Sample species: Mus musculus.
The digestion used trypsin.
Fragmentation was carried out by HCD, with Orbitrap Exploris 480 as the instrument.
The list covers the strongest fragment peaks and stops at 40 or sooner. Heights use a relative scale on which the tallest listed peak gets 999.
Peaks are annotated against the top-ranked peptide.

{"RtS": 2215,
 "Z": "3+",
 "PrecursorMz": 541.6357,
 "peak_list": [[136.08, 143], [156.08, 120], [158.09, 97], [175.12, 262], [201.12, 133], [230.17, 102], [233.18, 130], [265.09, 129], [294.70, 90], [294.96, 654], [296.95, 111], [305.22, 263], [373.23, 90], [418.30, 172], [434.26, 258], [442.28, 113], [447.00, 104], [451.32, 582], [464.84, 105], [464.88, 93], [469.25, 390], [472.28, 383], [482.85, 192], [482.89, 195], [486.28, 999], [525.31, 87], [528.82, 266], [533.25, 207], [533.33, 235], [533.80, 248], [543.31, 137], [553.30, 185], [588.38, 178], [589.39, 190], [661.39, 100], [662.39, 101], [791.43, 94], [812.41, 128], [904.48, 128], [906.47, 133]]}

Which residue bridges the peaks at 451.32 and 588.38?
Gap of 137.06 observed, consistent with residue mass 137.06 for histidine (H).

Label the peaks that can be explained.
- 451.32: y1+
- 305.22: whole tag
- 434.26: b1+
- 533.33: b2+
- 588.38: y2+
- 904.48: b5+
- 661.39: b3+
- 294.70: y2++

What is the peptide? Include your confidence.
{"(tmtpro)-EVQENMHK(tmtpro)": "99%"}

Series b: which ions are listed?
b1, b2, b3 and b5.